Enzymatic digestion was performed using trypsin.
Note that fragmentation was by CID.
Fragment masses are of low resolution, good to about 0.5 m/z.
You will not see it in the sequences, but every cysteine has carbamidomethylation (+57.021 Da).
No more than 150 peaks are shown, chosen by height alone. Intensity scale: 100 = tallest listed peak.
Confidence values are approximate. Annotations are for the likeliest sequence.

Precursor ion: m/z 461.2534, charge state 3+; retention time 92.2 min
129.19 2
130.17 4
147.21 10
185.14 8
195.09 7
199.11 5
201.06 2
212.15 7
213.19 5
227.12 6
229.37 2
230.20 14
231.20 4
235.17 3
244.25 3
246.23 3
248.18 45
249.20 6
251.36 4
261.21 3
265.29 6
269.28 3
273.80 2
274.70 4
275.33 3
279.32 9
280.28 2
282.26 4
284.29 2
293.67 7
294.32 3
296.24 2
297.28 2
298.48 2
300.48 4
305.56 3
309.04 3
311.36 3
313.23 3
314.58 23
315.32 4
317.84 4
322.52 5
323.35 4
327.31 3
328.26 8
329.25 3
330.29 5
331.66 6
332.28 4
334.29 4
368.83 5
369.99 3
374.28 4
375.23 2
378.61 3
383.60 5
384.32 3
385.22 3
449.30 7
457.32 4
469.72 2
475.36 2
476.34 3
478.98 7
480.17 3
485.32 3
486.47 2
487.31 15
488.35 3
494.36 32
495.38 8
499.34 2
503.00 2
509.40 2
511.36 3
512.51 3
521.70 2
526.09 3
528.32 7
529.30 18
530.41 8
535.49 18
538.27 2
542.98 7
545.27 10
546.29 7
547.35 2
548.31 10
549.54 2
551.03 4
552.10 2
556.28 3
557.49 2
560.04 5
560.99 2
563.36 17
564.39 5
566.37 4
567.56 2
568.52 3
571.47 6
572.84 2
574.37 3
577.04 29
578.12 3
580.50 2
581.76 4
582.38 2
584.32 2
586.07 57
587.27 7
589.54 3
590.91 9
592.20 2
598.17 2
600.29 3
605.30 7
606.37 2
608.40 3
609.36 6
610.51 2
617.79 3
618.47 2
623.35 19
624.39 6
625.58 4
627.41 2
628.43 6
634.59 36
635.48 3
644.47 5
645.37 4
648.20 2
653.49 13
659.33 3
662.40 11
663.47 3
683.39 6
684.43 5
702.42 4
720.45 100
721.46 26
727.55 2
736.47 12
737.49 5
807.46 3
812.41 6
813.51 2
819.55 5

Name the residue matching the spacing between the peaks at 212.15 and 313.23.
A gap of 101.08 fits threonine (T), residue mass 101.05.

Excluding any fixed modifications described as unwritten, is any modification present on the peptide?
No, none.

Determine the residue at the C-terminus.
K, lysine.

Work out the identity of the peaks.
147.21: y1 +K; 246.23: y2 +V; 494.36: y4 +FT; 623.35: y5 +E; 720.45: y6 +P; 819.55: y7 +V; 535.49: y9(2+) +LH; 586.07: y10(2+) +T; 634.59: y11(2+) +P; 212.15: b2 +NP; 313.23: b3 +T; 563.36: b5 +LH; 662.40: b6 +V; 577.04: y10-H2O(2+); 545.27: b5-H2O; 495.38: y4+i; 564.39: b5+i; 624.39: y5+i; 663.47: b6+i; 721.46: y6+i

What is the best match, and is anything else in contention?
NPTLHVPEFTVK
Certainty: 99%

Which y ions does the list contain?
y1, y2, y4, y5, y6, y7, y9, y10 and y11.